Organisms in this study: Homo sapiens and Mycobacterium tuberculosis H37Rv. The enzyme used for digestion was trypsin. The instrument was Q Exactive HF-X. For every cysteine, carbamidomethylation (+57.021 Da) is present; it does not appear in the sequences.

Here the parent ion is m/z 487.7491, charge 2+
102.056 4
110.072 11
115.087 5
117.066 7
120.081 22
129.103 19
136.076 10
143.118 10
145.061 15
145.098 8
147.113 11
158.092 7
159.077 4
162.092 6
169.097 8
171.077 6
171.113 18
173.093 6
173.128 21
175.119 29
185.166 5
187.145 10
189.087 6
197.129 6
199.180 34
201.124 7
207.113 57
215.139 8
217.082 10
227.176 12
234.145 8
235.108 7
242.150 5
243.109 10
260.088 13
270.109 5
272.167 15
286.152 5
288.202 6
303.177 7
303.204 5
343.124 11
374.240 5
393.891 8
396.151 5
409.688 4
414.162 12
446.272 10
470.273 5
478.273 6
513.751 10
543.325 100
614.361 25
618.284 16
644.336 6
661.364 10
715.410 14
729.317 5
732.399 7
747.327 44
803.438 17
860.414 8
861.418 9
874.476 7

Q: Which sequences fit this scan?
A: SGDTAPASLR
Conf.: very high

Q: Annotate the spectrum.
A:
y1 175.119
y2 288.202
y4 446.272
y5 543.325
y5(2+) 272.167
y6 614.361
y7 715.410
b2 145.061
b3 260.088
y1-NH3 158.092
b4-H2O 343.124
b5-H2O 414.162
a2 117.066

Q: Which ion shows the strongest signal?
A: m/z 543.325 is y5: the last 5 residues (PASLR), charge 1+.

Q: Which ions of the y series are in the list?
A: y1, y2, y4, y5, y6 and y7.